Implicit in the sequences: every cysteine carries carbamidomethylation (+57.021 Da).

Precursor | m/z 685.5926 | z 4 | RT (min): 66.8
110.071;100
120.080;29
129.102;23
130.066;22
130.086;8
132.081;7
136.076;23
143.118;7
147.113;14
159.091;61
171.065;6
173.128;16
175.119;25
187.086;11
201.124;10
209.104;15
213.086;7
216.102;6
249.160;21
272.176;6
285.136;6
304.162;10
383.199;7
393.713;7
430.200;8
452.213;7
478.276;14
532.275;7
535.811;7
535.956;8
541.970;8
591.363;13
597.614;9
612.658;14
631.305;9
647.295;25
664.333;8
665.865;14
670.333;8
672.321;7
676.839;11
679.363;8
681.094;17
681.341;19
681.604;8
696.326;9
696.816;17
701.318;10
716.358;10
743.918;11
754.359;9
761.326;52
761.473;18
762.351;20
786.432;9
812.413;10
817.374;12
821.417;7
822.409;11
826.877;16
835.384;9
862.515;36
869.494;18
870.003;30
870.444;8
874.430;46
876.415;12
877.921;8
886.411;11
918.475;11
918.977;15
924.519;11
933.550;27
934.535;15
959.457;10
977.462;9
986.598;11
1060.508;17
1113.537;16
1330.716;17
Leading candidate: QFHFTGWPDHGVPYHATGLLGFVR
Est. probability: 0.90
Modified residues: none
Molecular formula: C131H179N35O31
Calculated monoisotopic mass: 2738.3506 Da
Error: -3.4 ppm
Bond coverage: 11 of 23
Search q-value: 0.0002
Neutral mass: 2738.341 Da
Fragment assignments:
mz,ion
110.071,immonium H
120.080,immonium F
136.076,immonium Y
159.091,immonium W
175.119,y1
209.104,internal HA
213.086,internal PD
285.136,internal FH
478.276,y4
535.811,y10 2+
541.970,y15 3+
591.363,y5
612.658,y17 3+
665.865,y12 2+
681.094,p-H2O 4+
681.341,p-NH3 4+
696.326,b12-H2O 2+
696.816,b12-NH3 2+
701.318,b6-NH3
743.918,y14 2+
761.473,y7
826.877,b14-NH3 2+
835.384,b14 2+
862.515,y8
886.411,b7-H2O
918.475,y17 2+
918.977,y17 2+ iso1
933.550,y9
1330.716,y12

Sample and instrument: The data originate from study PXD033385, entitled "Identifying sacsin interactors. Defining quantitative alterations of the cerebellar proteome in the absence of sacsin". The study's record names Homo sapiens and Mus musculus. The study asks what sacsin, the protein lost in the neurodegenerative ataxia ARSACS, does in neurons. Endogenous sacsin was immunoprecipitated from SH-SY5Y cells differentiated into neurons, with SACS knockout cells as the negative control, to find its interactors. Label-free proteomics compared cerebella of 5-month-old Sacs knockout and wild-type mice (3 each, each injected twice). Experimental condition: strain: C57BL/6; material: cerebellum; genotype: wild type; extract: whole tissue lysate (8 M urea); method: Orbitrap Exploris 480. The peptides result from digestion with trypsin. Spectra were acquired by HCD fragmentation.